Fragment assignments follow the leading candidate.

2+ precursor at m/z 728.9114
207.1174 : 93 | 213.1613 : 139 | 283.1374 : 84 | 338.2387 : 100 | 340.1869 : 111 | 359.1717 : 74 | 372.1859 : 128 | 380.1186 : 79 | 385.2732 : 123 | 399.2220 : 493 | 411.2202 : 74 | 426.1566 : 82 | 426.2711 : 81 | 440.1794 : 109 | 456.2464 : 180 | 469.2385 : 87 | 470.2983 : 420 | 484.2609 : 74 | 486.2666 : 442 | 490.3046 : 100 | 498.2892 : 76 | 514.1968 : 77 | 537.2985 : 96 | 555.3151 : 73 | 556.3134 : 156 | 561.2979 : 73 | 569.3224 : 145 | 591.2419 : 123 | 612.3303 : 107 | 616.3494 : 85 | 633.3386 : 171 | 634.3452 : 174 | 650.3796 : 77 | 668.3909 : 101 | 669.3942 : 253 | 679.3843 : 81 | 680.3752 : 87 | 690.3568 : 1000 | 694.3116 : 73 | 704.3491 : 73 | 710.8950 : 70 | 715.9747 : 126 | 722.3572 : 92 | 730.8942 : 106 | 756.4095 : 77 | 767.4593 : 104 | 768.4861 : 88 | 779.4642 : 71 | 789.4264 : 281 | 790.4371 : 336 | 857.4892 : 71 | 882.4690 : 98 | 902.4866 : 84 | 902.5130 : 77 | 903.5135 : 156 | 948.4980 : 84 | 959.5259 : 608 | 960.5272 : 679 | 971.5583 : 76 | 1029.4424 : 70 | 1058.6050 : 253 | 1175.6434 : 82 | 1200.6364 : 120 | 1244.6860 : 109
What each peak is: 486.2666 [y5], 633.3386 [y6], 690.3568 [y7], 789.4264 [y8], 902.5130 [y9], 959.5259 [y10], 1058.6050 [y11], 1244.6860 [y13], 679.3843 [y14++], 213.1613 [b2], 399.2220 [b4], 498.2892 [b5], 555.3151 [b6], 668.3909 [b7], 767.4593 [b8], 971.5583 [b10], 372.1859 [y4-NH3], 469.2385 [y5-NH3], 537.2985 [b6-H2O], 650.3796 [b7-H2O], 470.2983 [a5], 359.1717 [internal FPN], 960.5272 [y10 isotope]
Leading candidate: VLADVGLVGFPNAGK (99%)
Elemental formula: C67H109N17O19 | Theoretical neutral mass: 1455.8086 Da | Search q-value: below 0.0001 | Source protein: GTPase Obg (obg, A5FMX0) | Position in protein: 161-175 | Neutral mass: 1455.808 Da | Order not fixed by the main ion series: A3-D4, P11-K15

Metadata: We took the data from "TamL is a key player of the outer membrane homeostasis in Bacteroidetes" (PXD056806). Sample source (organism): Flavobacterium johnsoniae. Experimental condition: medium: CYE medium. Digest: trypsin. Acquisition instrument: timsTOF Pro.